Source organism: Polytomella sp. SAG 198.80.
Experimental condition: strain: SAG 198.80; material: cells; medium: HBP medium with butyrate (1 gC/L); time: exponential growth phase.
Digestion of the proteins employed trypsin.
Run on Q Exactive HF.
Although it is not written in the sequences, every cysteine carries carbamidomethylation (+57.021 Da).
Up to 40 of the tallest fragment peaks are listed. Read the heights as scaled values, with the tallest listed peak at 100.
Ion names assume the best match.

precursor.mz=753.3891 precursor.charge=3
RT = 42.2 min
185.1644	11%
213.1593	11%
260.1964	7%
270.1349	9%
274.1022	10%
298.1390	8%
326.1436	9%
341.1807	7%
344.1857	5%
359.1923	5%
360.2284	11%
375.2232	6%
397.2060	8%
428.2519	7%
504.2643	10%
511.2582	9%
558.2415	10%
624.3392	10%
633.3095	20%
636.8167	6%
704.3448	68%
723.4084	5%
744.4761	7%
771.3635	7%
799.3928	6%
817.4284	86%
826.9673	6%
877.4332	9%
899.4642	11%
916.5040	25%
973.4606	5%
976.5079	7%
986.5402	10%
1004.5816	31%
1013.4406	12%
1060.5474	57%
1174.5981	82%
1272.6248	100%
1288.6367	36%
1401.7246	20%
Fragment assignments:
260.1964  y2+
375.2232  y3+
504.2643  y4+
633.3095  y5+
704.3448  y6+
817.4284  y7+
916.5040  y8+
1060.5474  y10+
1272.6248  y12+
636.8167  y12++
799.3928  y15++
213.1593  b2+
360.2284  b3+
986.5402  b9+
899.4642  y8-NH3+
185.1644  a2+
326.1436  int(PNN)
Possible sequences: {"IVFLTSPNNPDGSVIAEEDLK": "99%"}
Chemical formula: C100H160N24O35 | Monoisotopic mass: 2257.1478 Da | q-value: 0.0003